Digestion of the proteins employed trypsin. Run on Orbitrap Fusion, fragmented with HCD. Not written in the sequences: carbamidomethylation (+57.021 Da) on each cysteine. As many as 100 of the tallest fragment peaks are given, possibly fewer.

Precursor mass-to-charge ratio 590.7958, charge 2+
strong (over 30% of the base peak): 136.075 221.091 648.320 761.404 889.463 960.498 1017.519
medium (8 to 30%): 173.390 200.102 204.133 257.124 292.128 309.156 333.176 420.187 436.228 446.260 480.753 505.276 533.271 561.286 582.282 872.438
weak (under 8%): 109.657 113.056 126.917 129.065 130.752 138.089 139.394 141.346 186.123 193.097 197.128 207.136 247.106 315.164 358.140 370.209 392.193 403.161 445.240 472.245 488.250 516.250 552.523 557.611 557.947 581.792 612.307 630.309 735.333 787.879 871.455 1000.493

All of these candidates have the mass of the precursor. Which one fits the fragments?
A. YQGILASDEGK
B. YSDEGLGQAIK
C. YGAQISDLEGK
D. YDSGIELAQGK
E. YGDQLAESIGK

C: YGAQISDLEGK. How many b and y ions match? 6 for A, 1 for B, 16 for C, 2 for D and 5 for E.

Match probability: 99%
Annotation: 648.32 [y6] | 761.40 [y7] | 1017.52 [y10] | 136.08 [imm Y] | 221.09 [b2] | 889.46 [y8] | 960.50 [y9] | 872.44 [y8-NH3] | 204.13 [y2] | 420.19 [b4] | 292.13 [b3] | 200.10 [internal AQ] | 446.26 [y4] | 436.23 [y8-H2O^2+] | 582.28 [parent-NH3^2+] | 561.29 [y5] | 505.28 [a5] | 533.27 [b5] | 480.75 [y9^2+] | 257.12 [internal GAQ] | 333.18 [y3] | 1000.49 [y10-NH3] | 581.79 [parent-H2O^2+] | 871.46 [y8-H2O] | 315.16 [y3-H2O] | 472.25 [y9-NH3^2+] | 403.16 [b4-NH3] | 193.10 [a2] | 370.21 [internal GAQI] | 445.24 [y8^2+] | 392.19 [a4] | 516.25 [b5-NH3] | 735.33 [b7] | 630.31 [y6-H2O] | 186.12 [y2-H2O] | 129.07 [internal GA]